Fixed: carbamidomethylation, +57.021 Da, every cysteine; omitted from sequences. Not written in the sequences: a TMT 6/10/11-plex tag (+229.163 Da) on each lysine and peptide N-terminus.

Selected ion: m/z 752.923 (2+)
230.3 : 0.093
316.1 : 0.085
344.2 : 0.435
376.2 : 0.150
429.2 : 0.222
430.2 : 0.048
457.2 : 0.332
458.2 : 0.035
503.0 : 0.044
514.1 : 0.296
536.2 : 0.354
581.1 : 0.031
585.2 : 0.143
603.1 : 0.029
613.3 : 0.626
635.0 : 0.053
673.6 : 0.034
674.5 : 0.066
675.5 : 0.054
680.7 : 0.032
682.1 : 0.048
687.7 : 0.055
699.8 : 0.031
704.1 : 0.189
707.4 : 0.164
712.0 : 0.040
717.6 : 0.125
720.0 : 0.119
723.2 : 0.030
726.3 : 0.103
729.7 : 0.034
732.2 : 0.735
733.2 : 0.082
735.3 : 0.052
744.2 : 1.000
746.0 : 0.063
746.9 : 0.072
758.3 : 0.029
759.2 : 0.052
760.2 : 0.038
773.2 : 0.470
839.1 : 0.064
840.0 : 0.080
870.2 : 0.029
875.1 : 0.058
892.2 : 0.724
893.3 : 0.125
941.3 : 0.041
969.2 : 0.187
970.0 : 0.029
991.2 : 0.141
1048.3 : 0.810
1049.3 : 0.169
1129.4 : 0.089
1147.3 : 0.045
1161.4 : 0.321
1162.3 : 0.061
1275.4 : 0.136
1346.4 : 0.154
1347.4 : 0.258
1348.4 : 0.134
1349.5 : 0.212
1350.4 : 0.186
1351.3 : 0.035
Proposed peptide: NIGVCPVCK, 99%
Formula: C59[13C]8H115N15[15N]2O17S2; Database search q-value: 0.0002
Assignments:
* 316.1 = a1
* 344.2 = b1
* 376.2 = y1
* 429.2 = a2
* 457.2 = b2
* 458.2 = b2 M+1
* 514.1 = b3
* 536.2 = y2
* 581.1 = y8 2+
* 585.2 = a4
* 613.3 = b4
* 635.0 = y3
* 732.2 = y4
* 733.2 = y4 M+1
* 773.2 = b5
* 870.2 = b6
* 875.1 = y5-NH3
* 892.2 = y5
* 893.3 = y5 M+1
* 941.3 = a7
* 969.2 = b7
* 970.0 = b7 M+1
* 991.2 = y6
* 1048.3 = y7
* 1049.3 = y7 M+1
* 1129.4 = b8
* 1161.4 = y8
* 1162.3 = y8 M+1

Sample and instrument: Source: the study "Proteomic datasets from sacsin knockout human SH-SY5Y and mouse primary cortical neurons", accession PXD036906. Taxonomy: Mus musculus. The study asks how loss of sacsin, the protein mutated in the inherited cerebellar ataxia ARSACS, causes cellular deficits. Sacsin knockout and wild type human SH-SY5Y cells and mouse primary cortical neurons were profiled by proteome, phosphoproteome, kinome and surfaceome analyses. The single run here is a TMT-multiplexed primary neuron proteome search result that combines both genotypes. Cleavage enzyme: trypsin. MS2 fragmentation method: CID. Expect fragment mass errors of up to 0.5 m/z.